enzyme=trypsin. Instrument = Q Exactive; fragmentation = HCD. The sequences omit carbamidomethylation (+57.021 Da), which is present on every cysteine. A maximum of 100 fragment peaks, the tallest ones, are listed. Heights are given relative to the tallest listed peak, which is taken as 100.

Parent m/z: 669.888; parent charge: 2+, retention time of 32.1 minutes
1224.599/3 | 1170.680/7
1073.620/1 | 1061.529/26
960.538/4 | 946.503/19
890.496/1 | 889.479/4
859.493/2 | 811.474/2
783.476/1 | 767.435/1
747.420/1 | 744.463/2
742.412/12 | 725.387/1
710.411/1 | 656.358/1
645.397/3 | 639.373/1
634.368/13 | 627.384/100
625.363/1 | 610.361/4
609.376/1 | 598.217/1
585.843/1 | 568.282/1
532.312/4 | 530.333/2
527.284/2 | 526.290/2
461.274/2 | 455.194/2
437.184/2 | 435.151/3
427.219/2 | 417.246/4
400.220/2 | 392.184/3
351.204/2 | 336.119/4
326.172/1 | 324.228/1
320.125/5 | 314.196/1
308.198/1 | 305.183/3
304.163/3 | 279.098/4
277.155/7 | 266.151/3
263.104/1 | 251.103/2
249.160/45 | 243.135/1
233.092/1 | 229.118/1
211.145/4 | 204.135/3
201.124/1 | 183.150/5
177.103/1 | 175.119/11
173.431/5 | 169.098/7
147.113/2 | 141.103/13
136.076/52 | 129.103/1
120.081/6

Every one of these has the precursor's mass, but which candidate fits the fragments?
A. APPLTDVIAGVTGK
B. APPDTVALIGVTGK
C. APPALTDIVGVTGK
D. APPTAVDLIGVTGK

Best fit: A
Matches among the b and y ions: 15 for A, 10 for B, 10 for C and 10 for D.

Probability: 0.99
Marked peaks: y1-H2O at 129.103, a2 at 141.103, y1 at 147.113, b2 at 169.098, y2 at 204.135, b3 at 266.151, y3 at 305.183, internal-PPL at 308.198, y7-H2O^2+ at 314.196, internal-PLTD at 427.219, y5 at 461.274, internal-PLTDV at 526.290, y6 at 532.312, y12^2+ at 585.843, y13-H2O^2+ at 625.363, y7-H2O at 627.384, y13^2+ at 634.368, internal-PLTDVI at 639.373, y7 at 645.397, y8 at 744.463, y9 at 859.493, y10 at 960.538, y11 at 1073.620, y12 at 1170.680